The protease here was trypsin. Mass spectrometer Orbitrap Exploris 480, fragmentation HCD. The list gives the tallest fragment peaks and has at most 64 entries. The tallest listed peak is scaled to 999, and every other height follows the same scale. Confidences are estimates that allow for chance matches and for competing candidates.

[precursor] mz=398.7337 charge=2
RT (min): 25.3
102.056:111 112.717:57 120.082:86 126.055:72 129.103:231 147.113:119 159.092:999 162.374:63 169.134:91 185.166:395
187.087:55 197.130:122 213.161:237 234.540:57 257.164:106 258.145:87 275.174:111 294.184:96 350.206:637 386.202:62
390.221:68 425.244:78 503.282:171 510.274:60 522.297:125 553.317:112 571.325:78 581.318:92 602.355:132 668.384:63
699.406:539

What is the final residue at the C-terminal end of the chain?
It is lysine (K).

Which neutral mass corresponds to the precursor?
795.453 Da, which is the difference m/z − 1.00728 multiplied by 2.

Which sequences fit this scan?
#1 PPVVEQK	99%

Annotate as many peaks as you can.
350.206  y6++
699.406  y6+
129.103  y1-H2O+
503.282  y4+
602.355  y5+
522.297  b5+
197.130  internal PV
147.113  y1+
102.056  E immonium
275.174  y2+
257.164  y2-H2O+
294.184  b3+
169.134  internal PV-CO
258.145  y2-NH3+
425.244  internal PVVE
390.221  precursor-NH3++
386.202  y3-H2O+

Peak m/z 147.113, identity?
The peak at m/z 147.113 comes from y1+, that is, the last residue (K), charge 1+.

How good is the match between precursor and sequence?
Theory gives m/z 398.7318; the error is then +4.8 ppm.